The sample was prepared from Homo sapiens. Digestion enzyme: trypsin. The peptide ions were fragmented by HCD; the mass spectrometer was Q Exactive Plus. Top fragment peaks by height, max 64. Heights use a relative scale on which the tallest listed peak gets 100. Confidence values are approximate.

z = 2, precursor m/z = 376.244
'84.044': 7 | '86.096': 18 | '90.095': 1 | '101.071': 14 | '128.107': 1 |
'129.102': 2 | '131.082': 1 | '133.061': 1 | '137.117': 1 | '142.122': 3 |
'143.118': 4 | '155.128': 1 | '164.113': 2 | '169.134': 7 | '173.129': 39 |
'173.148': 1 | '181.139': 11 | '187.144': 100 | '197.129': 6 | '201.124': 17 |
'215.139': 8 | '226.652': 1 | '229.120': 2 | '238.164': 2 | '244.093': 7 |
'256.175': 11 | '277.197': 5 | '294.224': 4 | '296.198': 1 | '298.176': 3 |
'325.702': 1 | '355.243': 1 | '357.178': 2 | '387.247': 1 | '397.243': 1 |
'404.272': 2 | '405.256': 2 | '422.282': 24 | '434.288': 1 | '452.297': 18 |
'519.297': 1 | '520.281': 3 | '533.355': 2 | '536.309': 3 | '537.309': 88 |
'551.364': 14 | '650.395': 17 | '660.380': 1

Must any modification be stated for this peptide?
Yep: a heavy SILAC label on K7.

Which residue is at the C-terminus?
Lysine, symbol K.

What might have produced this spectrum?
{"SIVPVTK(+8)": "99%"}

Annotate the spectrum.
y1 = 155.128, y2 = 256.175, y3 = 355.243, y4 = 452.297, y4++ = 226.652, y5 = 551.364, b2 = 201.124, b4 = 397.243, y1-H2O = 137.117, y2-H2O = 238.164, y4-H2O = 434.288, y5-H2O = 533.355, a2 = 173.129, internal VPV = 296.198, internal PVT = 298.176, L/I immonium = 86.096

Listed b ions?
b2 and b4.

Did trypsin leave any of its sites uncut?
Missed cleavages: none.

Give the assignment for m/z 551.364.
m/z 551.364 represents y5, namely the last 5 residues (VPVTK), charge 1+.